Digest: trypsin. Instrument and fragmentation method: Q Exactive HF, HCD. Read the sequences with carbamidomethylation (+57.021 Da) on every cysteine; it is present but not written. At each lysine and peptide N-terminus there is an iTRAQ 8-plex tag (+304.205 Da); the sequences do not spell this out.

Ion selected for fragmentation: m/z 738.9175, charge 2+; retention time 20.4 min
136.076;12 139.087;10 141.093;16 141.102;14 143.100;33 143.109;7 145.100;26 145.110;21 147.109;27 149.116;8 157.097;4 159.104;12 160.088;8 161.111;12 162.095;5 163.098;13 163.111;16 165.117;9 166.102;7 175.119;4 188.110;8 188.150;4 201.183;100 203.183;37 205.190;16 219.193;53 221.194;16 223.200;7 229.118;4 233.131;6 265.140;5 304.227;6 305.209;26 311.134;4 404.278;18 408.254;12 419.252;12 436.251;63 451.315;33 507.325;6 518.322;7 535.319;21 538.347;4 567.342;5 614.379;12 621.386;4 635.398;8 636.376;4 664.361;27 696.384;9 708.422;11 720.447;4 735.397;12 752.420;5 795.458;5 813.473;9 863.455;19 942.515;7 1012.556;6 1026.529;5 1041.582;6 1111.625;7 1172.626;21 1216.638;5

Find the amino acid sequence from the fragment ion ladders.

In neutral form, the 2+ precursor at m/z 738.9175 has a mass of 1475.820 Da.

Reading the y ions from the C-terminus, with water plus a proton (19.018) as the start:
y1 451.315: +432.297 = K(+304.21)
y2 614.379: +163.064 = Y
y4 813.473: +199.094 = a gap that could be A + Q
y5 942.515: +129.042 = E
y6 1041.582: +99.067 = V
Gap between the last y ion and the whole peptide (MH+): 435.25 = M with the terminal +304.21

The b series goes from the N-terminus, and its starting value is a proton (1.007):
b1 436.251: +435.244 = M with the terminal +304.21
b2 535.319: +99.068 = V
b3 664.361: +129.042 = E
b4 735.397: +71.036 = A
b5 863.455: +128.058 = Q
Last b ion to whole peptide (MH+, less water): 595.36 = a gap that could be K(+304.21) + Y

Spectrum assigned to MVEAQYK (calc. 1475.827 Da).

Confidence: 99%
Peak assignments: y1 = 451.315, y2 = 614.379, y4 = 813.473, y5 = 942.515, y6 = 1041.582, b1 = 436.251, b2 = 535.319, b3 = 664.361, b4 = 735.397, b5 = 863.455, y4-18 = 795.458, a1 = 408.254, a2 = 507.325, Y immonium = 136.076, tag ion = 305.209